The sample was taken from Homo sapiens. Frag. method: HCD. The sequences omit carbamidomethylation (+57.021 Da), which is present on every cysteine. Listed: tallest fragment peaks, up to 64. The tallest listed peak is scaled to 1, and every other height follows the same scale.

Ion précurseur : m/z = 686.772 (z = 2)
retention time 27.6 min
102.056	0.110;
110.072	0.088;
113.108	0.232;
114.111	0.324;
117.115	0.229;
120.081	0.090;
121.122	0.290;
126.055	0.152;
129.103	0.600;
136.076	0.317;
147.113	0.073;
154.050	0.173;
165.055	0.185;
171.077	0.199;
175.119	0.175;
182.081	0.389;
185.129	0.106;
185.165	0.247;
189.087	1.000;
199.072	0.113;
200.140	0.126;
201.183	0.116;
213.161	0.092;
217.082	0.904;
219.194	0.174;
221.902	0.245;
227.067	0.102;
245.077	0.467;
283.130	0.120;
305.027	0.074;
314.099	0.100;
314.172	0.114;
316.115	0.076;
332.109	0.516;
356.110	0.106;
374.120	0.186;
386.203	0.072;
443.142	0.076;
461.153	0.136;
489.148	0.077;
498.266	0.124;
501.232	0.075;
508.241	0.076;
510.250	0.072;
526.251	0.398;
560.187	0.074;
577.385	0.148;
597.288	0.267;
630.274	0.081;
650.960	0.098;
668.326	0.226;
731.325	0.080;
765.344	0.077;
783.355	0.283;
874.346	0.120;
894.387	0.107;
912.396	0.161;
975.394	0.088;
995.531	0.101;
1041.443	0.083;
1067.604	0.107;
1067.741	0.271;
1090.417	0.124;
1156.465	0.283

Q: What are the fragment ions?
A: y(1) +Y (182.081), y(2) +T (283.130), y(4) +KD (526.251), y(5) +A (597.288), y(6) +A (668.326), y(7) +D (783.355), y(8) +E (912.396), y(9) +E (1041.443), y(10) +D (1156.465), b(2) +SE (217.082), b(3) +D (332.109), b(4) +E (461.153), b(9) (975.394), b(10) +D (1090.417), y(4)-H2O (508.241), y(7)-H2O (765.344), y(8)-H2O (894.387), b(2)-H2O (199.072), b(3)-H2O (314.099), b(4)-H2O (443.142), a(2) (189.087), internal AK (200.140), internal ED-H2O (227.067), internal ED (245.077), internal EDA (316.115), internal EDE-H2O (356.110), internal EDE (374.120), internal DAAK (386.203), internal DEED (489.148), immonium E (102.056), immonium Y (136.076)

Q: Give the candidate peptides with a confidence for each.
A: SEDEEDAAKDTY
Probability: 0.99
Alternative assignments: -

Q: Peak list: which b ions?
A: b2, b3, b4, b9 and b10.

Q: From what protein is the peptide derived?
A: RNA 3'-terminal phosphate cyclase (RTCA, O00442), residues 341 to 352.

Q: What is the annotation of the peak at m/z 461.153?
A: The ion b(4) gives the peak at m/z 461.153; it corresponds to the first 4 residues (SEDE), charge 1+.